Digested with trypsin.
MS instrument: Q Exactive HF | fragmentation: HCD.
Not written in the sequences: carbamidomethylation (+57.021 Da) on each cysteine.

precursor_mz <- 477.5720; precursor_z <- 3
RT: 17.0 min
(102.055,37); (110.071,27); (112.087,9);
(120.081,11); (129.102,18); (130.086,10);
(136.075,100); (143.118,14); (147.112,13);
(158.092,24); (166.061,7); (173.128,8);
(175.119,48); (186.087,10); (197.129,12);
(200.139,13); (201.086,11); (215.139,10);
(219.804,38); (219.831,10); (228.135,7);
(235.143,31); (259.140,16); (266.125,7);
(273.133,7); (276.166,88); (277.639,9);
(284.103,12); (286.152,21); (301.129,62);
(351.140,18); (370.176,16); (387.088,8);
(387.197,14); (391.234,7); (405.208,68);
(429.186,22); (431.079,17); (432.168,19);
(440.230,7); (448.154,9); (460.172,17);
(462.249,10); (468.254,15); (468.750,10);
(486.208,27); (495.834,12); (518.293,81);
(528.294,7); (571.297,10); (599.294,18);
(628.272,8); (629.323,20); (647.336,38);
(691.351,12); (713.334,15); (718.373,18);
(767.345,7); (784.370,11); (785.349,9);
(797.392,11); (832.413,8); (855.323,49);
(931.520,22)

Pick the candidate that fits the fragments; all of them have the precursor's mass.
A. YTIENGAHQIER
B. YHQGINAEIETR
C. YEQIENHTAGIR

Option B, YHQGINAEIETR.

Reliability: firm, 99%
Assigned peaks: imm. Y at 136.08; y2+ at 276.17; y4+ at 518.29; y3+ at 405.21; b2+ at 301.13; y1+ at 175.12; y5+ at 647.34; imm. E at 102.06; b4+ at 486.21; imm. H at 110.07; y1-NH3+ at 158.09; b3+ at 429.19; y5-H2O+ at 629.32; y6+ at 718.37; b5+ at 599.29; y2-NH3+ at 259.14; b6+ at 713.33; y3-H2O+ at 387.20; int. IN-CO at 200.14; b7+ at 784.37; int. AE at 201.09; int. QG at 186.09; a5+ at 571.30; imm. R-NH3 at 112.09; y7+ at 832.41; int. HQ at 266.13; a2+ at 273.13; int. IN at 228.14; b7-NH3+ at 767.35